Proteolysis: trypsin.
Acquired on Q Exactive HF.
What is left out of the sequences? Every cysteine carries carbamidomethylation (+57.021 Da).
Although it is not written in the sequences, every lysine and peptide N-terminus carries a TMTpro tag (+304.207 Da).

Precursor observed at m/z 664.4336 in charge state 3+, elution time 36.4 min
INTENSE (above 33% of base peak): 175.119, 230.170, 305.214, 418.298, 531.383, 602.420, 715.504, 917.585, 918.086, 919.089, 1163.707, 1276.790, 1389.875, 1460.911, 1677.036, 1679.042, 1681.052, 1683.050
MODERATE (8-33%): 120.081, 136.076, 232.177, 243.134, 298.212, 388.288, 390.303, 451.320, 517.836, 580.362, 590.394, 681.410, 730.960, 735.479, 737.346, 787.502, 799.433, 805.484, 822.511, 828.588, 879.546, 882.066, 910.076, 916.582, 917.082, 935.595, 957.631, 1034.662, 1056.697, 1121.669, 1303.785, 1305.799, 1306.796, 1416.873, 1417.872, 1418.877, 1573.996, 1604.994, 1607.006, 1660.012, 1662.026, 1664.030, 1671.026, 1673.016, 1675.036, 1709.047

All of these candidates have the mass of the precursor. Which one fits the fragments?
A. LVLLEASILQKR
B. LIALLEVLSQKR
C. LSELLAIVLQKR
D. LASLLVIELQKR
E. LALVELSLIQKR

B, sequence LIALLEVLSQKR. Looking at matched b and y ions, we get 5 for A, 20 for B, 5 for C, 5 for D and 7 for E.

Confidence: very strong, 99%
Assigned peaks: 175.12: y1+ +R, 735.48: y3+ +QK, 822.51: y4+ +S, 935.60: y5+ +L, 1034.66: y6+ +V, 517.84: y6++, 1163.71: y7+ +E, 1276.79: y8+ +L, 1389.88: y9+ +L, 1460.91: y10+ +A, 730.96: y10++, 1574.00: y11+ +I, 787.50: y11++, 418.30: b1+ +L, 531.38: b2+ +I, 602.42: b3+ +A, 715.50: b4+ +L, 828.59: b5+ +L, 957.63: b6+ +E, 1056.70: b7+ +V, 590.39: y2-NH3+, 805.48: y4-NH3+, 917.59: y5-H2O+, 390.30: a1+, 243.13: LE internal, 298.21: IAL internal, 305.21: whole tag